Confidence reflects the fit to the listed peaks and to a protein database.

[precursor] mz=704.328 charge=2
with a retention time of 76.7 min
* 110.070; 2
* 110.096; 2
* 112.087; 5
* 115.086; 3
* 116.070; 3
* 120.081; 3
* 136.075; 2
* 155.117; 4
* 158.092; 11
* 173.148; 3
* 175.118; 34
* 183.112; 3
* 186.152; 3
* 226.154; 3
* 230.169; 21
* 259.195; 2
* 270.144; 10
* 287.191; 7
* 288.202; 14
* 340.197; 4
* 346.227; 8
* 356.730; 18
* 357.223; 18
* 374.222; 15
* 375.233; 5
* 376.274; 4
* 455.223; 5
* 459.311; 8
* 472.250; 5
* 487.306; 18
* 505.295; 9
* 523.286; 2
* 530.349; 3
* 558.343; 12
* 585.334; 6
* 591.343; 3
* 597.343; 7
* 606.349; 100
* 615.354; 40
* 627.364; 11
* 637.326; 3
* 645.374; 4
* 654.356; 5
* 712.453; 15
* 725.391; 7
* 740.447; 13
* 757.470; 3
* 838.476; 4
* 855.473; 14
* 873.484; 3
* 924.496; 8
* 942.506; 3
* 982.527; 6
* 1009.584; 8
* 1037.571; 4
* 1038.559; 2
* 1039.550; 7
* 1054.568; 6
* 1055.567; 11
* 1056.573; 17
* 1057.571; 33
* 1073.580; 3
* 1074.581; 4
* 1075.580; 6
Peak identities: immonium R-NH3 = 112.087; y1-NH3+ = 158.092; y1+ = 175.118; intact tag = 230.169; a1+ = 259.195; b1+ = 287.191; y2+ = 288.202; a2+ = 346.227; y3-H3PO4+ = 357.223; b2+ = 374.222; a3+ = 459.311; y4-H3PO4+ = 472.250; b3+ = 487.306; a4+ = 530.349; b4+ = 558.343; y5-H3PO4+ = 585.334; b5-H3PO4+ = 627.364; b6-H3PO4+ = 740.447; b7-H3PO4+ = 855.473
Interpretation: (tmt)-GSLAS(ph)LDS(ph)LR - confident
Matched intensity: 36%
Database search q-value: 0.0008
Protein: Catenin delta-1 (CTNND1, O60716)
Species: Homo sapiens

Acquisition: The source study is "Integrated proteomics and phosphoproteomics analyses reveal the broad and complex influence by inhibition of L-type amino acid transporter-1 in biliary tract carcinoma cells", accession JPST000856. Sample species: Homo sapiens. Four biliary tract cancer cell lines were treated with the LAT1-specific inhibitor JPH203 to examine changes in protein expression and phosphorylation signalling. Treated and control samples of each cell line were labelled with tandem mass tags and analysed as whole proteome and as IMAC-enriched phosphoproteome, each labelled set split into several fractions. Sample details: strain: HuCCT1; material: biliary tract cancer cells; extract: IMAC phosphopeptide enrichment. The protein sample was treated with trypsin for digestion. What were the spectra measured on? Q Exactive.